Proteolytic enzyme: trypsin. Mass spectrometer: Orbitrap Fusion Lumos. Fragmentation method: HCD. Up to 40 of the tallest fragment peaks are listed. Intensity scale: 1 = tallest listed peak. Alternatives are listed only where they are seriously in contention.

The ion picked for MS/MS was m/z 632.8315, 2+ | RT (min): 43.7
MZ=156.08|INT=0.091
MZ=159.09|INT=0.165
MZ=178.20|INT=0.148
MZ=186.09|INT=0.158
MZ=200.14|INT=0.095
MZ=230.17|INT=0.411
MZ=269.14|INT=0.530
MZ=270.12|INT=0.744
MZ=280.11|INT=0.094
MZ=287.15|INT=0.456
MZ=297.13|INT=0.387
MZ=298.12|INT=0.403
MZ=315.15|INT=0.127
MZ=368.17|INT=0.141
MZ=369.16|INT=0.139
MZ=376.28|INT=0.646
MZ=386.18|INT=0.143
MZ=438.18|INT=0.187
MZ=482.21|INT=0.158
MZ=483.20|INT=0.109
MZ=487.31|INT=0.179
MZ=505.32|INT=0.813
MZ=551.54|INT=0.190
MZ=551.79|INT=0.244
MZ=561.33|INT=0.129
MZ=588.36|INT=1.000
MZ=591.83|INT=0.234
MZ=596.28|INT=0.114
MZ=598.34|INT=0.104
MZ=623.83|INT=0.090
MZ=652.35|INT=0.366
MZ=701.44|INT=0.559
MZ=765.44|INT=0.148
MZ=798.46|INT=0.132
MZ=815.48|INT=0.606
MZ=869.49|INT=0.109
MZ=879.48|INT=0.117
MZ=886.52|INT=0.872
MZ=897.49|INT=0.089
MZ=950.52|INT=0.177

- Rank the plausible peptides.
  QWANLM[Oxidation]EK[TMT6plex]
Chance of being right: 0.99

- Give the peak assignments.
  immonium W 159.09
internal-AN 186.09
intact tag 230.17
a2 287.15
b2-H2O 297.13
b2-NH3 298.12
b2 315.15
b3-H2O 368.17
b3-NH3 369.16
y1 376.28
b3 386.18
b4-H2O 482.21
b4-NH3 483.20
y2-H2O 487.31
y2 505.32
y3-CH4SO 588.36
b5-NH3 596.28
parent-H2O 2+ 623.83
y3 652.35
y4-CH4SO 701.44
y4 765.44
y5-CH4SO 815.48
y5 879.48
y6-CH4SO 886.52
y6 950.52

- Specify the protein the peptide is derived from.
  Apolipoprotein E (Apoe, P08226), residues 285 to 292.